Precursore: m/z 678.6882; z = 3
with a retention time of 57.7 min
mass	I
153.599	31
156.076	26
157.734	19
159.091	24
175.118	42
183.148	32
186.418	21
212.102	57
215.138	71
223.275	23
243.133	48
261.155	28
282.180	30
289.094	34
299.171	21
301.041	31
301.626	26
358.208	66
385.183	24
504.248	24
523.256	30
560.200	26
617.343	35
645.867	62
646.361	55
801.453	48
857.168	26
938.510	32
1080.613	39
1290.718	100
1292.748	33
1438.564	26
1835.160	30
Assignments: 175.12 [y1]; 504.25 [y5]; 801.45 [y8]; 938.51 [y9]; 1290.72 [y13]; 645.87 [y13++]; 243.13 [b2]; 215.14 [a2]; 282.18 [int. PIA]
Leading candidate: LEGGC[Carbamidomethyl]QVPIAAHAILSGQGR - probable
Modifications: carbamidomethylation on C5
Elemental formula: C86H144N28O27S
Error: -2.4 ppm
Share of listed intensity explained: 38%
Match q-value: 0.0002
Species: Nitrospira moscoviensis
Observed mass: 2033.043 Da
Residues the ladder does not order: L1-E2, G3-V7, P8-A11, A13-L15, S16-G19

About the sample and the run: The specimen is from Nitrospira moscoviensis. Conditions of this sample: run type: fraction series; strain: M-1; genome: NZ_CP011801.1; material: cells; medium: NOB mineral salts medium with nitrite; setting: membrane bioreactor, steady state; extract: soluble protein fraction, high pH reversed-phase fractionated; fraction: high pH fraction 7. Protease: trypsin. Instrument of acquisition: Q Exactive.